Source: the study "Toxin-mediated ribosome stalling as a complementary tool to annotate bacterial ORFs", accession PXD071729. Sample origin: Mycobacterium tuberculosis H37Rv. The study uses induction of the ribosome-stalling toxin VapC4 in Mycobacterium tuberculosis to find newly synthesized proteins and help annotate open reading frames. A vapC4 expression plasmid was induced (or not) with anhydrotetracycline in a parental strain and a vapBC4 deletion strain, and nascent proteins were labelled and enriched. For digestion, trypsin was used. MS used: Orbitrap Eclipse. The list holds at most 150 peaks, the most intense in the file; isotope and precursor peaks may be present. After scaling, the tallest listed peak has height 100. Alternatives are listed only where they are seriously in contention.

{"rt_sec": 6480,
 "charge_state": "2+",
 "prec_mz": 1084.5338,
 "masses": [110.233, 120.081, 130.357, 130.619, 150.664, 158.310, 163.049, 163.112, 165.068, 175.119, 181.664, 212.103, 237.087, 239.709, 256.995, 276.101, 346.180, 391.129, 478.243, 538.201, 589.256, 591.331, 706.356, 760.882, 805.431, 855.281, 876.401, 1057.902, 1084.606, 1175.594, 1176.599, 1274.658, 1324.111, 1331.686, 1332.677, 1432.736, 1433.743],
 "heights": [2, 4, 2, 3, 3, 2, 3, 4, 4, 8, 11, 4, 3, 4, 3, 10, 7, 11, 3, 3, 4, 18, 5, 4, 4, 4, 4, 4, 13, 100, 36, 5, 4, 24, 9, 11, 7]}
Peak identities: y10 at 1175.594, y10 M+1 at 1176.599, y12 at 1331.686, y5 at 591.331, internal M(ox)QD at 391.129, y13 at 1432.736, internal M(ox)Q at 276.101, y1 at 175.119, b3 at 346.180, y13 M+1 at 1433.743, y6 at 706.356, y11 at 1274.658, y7 at 805.431, b5 at 589.256, b8-H2O at 876.401, imm. F at 120.081, y4 at 478.243, internal M(ox)QDF at 538.201
Peptide candidates:
  VVM(ox)QDFTGVPC(cam)IVDLATMR (high)
Modified residues: oxidation on M3 and carbamidomethylation on C11; Elemental formula: C93H154N24O29S3; Matched intensity: 75%; Backbone bonds with an ion: 11 of 18; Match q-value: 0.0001; Species: Mycobacterium tuberculosis; Neutral mass: 2167.053 Da